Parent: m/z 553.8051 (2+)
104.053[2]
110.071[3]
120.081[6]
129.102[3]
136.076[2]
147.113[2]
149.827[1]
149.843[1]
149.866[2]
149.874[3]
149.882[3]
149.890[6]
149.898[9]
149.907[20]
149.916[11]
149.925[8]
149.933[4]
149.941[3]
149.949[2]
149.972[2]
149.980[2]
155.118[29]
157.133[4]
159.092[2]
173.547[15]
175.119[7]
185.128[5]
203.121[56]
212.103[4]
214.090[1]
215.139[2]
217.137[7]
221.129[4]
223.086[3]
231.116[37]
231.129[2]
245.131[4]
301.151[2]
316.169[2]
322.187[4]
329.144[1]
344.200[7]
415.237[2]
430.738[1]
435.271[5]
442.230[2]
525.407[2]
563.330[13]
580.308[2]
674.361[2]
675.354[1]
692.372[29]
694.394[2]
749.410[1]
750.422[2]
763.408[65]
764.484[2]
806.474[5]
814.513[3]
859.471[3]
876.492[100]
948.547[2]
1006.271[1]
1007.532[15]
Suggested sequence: VMLAEQLFR [high, 99%]
Modifications: none
Calculated monoisotopic mass: 1105.5954 Da
Bond coverage: 8 of 8
Protein match: Interferon-induced helicase C domain-containing protein 1 (Ifih1, Q8R5F7)
Location: 367-375
Protein's organism: Mus musculus
Measured neutral mass: 1105.596 Da
Order taken from the database: none
Assignments: 104.053: immonium M | 120.081: immonium F | 157.133: LA-CO internal | 175.119: y1 | 185.128: LA internal | 203.121: a2 | 217.137: ML-CO internal | 231.116: b2 | 245.131: ML internal | 316.169: MLA internal | 322.187: y2 | 329.144: AEQ internal | 344.200: b3 | 415.237: b4 | 435.271: y3 | 442.230: LAEQ internal | 563.330: y4 | 674.361: y5-H2O | 692.372: y5 | 763.408: y6 | 859.471: y7-NH3 | 876.492: y7 | 1007.532: y8

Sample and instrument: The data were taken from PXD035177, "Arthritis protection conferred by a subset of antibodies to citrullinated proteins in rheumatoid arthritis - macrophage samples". The biological material was derived from Mus musculus. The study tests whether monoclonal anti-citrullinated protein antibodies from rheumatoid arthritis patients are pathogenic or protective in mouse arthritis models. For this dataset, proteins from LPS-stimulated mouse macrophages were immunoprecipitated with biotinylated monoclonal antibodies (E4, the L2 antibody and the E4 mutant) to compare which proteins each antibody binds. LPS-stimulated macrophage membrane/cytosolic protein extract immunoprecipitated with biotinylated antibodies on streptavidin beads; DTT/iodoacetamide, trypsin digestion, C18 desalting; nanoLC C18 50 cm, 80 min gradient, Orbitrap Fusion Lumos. The sample: material: macrophage protein extract; treatment: LPS stimulation overnight; dose: 500 ng/ml LPS; extract: immunoprecipitation with biotinylated monoclonal antibody. Protease: trypsin. The mass spectrometer used was Orbitrap Fusion Lumos, with HCD as the fragmentation method.